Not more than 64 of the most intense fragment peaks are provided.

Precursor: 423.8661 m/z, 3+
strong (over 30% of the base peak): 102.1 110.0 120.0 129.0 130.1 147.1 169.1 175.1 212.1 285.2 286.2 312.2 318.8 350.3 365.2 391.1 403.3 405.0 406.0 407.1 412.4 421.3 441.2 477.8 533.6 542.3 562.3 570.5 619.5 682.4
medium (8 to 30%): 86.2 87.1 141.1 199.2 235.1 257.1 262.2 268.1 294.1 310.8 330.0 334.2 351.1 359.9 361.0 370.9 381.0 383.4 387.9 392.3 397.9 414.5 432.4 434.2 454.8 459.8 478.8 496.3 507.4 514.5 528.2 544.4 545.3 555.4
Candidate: EGEIRDEEHR
Estimated confidence: confident, 99%
PTMs: none
Elemental formula: C50H80N18O21
Precursor mass error: +1.5 ppm
Matched intensity: 26%
From protein: Uncharacterized protein (TGME49_254570, S8GSZ6)
Residues: 1709-1718
Organism: Toxoplasma gondii
Neutral mass: 1268.576 Da
Fragment annotation:
y_6^2 421.3
y_1 175.1
y_2 312.2
imm H 110.0
y_7^2 477.8
a_1 102.1
y_8^2 542.3
y_3 441.2
imm L/I 86.2
y_9^3 381.0
y_2-18 294.1

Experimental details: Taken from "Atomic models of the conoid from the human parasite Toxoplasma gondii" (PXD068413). Material from Toxoplasma gondii was analysed. Cryo-EM structures of the Toxoplasma gondii conoid complexes were determined and conoid proteins identified. Proteomics of isolated conoid preparations (gel-separated, pooled sections) supported protein identification; a single run is deposited. Protein digestion was performed with trypsin. Note that the instrument was Orbitrap Eclipse. Fragment m/z values are accurate only to about 0.5.